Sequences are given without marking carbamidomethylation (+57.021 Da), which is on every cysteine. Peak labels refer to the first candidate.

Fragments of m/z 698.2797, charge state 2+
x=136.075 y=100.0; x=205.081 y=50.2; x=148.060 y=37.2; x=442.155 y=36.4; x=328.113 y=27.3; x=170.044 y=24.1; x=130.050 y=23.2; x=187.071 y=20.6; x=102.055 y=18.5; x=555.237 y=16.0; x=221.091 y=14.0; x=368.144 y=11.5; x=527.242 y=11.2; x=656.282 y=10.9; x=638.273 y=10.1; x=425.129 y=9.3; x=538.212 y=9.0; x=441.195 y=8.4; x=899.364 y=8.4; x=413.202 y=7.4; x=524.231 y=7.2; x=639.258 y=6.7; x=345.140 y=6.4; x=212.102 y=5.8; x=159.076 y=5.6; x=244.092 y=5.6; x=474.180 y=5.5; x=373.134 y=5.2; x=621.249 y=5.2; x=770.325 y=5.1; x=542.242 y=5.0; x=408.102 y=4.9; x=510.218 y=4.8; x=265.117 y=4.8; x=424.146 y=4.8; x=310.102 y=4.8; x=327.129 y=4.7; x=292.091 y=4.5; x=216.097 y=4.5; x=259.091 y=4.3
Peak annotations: 148.06 is y1 | 205.08 is y2 | 368.14 is y3 | 212.10 is b2 | 327.13 is b3 | 442.16 is b4 | 555.24 is b5 | 656.28 is b6 | 770.33 is b7 | 899.36 is b8 | 130.05 is y1-H2O | 187.07 is y2-H2O | 310.10 is b3-NH3 | 424.15 is b4-H2O | 425.13 is b4-NH3 | 538.21 is b5-NH3 | 638.27 is b6-H2O | 639.26 is b6-NH3 | 527.24 is a5 | 216.10 is int. TN | 221.09 is int. YG | 244.09 is int. NE | 259.09 is int. EE | 328.11 is int. PDD | 345.14 is int. TNE | 373.13 is int. NEE | 441.20 is int. PDDI | 474.18 is int. TNEE | 542.24 is int. PDDIT | 102.06 is Imm-E | 136.08 is Imm-Y
First choice: NPDDITNEEYGE, secure
Modifications: none; Chemical formula: C57H82N14O27; Calculated monoisotopic mass: 1394.5474 Da; Mass error: -1.8 ppm; Backbone bonds with an ion: 10 of 11; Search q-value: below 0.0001; Termini: one end was not made by the enzyme; Order not shown by the fragments: N1-P2

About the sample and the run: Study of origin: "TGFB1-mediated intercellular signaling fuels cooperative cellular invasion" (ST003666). The origin of the sample is Homo sapiens. Conditions of this sample: material: conditioned medium; strain: leader subpopulation. The proteins were cleaved with trypsin. MS instrument: Thermo Orbitrap Fusion Lumos Tribrid | fragmentation: HCD.